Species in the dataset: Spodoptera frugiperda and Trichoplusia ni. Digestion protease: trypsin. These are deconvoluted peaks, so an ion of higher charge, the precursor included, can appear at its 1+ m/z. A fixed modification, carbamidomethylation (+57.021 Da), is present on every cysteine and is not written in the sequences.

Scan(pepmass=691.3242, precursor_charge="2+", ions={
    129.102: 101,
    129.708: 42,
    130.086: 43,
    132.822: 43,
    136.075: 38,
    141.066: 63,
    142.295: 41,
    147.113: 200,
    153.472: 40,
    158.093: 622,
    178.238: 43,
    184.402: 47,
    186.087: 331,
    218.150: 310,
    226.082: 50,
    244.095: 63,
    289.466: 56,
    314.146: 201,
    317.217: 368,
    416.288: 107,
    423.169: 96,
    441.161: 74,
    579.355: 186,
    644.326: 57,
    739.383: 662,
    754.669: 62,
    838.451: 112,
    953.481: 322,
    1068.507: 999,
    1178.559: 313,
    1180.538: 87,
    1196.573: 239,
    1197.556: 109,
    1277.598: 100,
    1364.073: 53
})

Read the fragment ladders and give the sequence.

A precursor at m/z 691.3242 with charge 2+ means a neutral mass of 1380.634 Da.

Reading from the C-terminal end, the y series starts at water plus a proton (19.018):
y1 147.113: +128.095 = K
y2 218.150: +71.037 = A
y3 317.217: +99.067 = V
y4 416.288: +99.071 = V
y5 579.355: +163.067 = Y
y6 739.383: +160.028 = C(+57.02)
y7 838.451: +99.068 = V
y8 953.481: +115.030 = D
y9 1068.507: +115.026 = D
y10 1196.573: +128.066 = Q
Final y -> MH+: 185.07 = tentatively A + N, or G + Q, order unknown

Reading the b ions from the N-terminus, with a proton (1.007) as the start:
b2 186.087: +185.080 = tentatively A + N, or G + Q, order unknown
b3 314.146: +128.059 = Q

These steps get as far as [gap 185.080]QDDVCYVVAK, leaving the gaps open.

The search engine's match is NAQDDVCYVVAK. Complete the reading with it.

NA accounts for the 185.080 gap (calc. 185.080).
Whole peptide: calculated 1380.634 Da, measured 1380.634.

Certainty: confident
Annotated peaks: 1068.507 = y9, 739.383 = y6, 158.093 = a2, 317.217 = y3, 186.087 = b2, 953.481 = y8, 1178.559 = y10-H2O, 218.150 = y2, 1196.573 = y10, 314.146 = b3, 147.113 = y1, 579.355 = y5, 838.451 = y7, 416.288 = y4, 129.102 = y1-H2O, 423.169 = int VCY, 244.095 = int QD, 130.086 = y1-NH3, 136.075 = immonium Y